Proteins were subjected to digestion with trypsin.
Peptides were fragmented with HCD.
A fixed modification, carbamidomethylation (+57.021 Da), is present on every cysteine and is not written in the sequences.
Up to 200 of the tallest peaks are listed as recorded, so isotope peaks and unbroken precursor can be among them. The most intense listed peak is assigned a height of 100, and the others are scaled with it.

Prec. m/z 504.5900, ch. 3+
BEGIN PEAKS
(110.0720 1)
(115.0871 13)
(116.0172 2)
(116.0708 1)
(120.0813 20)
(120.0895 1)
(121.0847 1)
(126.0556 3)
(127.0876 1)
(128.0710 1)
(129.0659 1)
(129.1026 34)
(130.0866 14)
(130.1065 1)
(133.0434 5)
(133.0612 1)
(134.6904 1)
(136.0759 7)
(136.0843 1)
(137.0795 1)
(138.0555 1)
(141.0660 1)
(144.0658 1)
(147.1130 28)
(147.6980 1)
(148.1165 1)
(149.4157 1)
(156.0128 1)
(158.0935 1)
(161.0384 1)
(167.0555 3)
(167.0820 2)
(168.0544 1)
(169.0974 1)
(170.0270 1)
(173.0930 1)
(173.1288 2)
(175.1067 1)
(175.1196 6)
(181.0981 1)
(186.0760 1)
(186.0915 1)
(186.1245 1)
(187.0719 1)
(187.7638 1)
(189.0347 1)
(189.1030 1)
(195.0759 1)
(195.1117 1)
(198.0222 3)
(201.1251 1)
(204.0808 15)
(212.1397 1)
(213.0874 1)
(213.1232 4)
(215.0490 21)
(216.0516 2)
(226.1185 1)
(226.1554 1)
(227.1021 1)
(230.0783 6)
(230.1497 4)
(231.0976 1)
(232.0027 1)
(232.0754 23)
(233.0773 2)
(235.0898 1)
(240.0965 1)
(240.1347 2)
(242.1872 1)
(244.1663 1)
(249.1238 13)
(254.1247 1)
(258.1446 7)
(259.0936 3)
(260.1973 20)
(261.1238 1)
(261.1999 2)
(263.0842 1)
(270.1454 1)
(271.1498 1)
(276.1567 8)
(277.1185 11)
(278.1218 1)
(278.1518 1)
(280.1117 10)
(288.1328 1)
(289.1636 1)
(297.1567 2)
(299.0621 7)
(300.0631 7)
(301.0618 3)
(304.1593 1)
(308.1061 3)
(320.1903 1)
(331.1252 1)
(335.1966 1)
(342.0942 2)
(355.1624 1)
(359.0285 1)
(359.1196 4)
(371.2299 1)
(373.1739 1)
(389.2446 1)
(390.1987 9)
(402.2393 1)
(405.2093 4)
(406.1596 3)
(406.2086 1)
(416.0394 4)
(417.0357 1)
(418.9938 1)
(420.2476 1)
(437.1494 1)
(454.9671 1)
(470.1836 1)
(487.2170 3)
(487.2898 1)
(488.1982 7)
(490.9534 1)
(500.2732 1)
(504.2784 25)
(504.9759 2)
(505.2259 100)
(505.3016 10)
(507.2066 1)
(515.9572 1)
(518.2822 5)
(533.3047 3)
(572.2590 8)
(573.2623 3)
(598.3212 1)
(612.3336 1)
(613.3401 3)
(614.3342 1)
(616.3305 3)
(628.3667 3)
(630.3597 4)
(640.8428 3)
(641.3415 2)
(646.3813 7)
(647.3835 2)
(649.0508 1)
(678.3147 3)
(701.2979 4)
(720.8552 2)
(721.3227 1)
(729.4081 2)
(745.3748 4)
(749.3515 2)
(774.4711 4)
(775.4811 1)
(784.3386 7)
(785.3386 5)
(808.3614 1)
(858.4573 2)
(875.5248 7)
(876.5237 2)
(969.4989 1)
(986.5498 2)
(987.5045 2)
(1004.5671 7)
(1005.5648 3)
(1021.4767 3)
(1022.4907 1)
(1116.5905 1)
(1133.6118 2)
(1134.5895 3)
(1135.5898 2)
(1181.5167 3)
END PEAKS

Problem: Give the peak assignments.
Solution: 147.11 (y1) | 260.20 (y2) | 389.24 (y3) | 518.28 (y4) | 646.38 (y5) | 774.47 (y6) | 875.52 (y7) | 1004.57 (y8) | 1133.61 (y9) | 640.84 (y10^2) | 720.86 (y11^2) | 232.08 (b2) | 129.10 (y1-H2O) | 130.09 (y1-NH3) | 242.19 (y2-H2O) | 371.23 (y3-H2O) | 500.27 (y4-H2O) | 628.37 (y5-H2O) | 986.55 (y8-H2O) | 1116.59 (y9-NH3) | 204.08 (a2) | 406.16 (int FEE) | 437.15 (int CFE) | 487.29 (int ETKK) | 507.21 (int FEET) | 120.08 (Imm-F) | 133.04 (Imm-C(cam)) | 121.08 (Imm-F iso1) | 130.11 (y1-H2O iso1) | 148.12 (y1 iso1) | 233.08 (b2 iso1) | 261.20 (y2 iso1) | 641.34 (y10^2 iso1) | 647.38 (y5 iso1) | 775.48 (y6 iso1) | 876.52 (y7 iso1) | 1005.56 (y8 iso1)

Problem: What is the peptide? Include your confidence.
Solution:
- ACFEETKKEEIK: good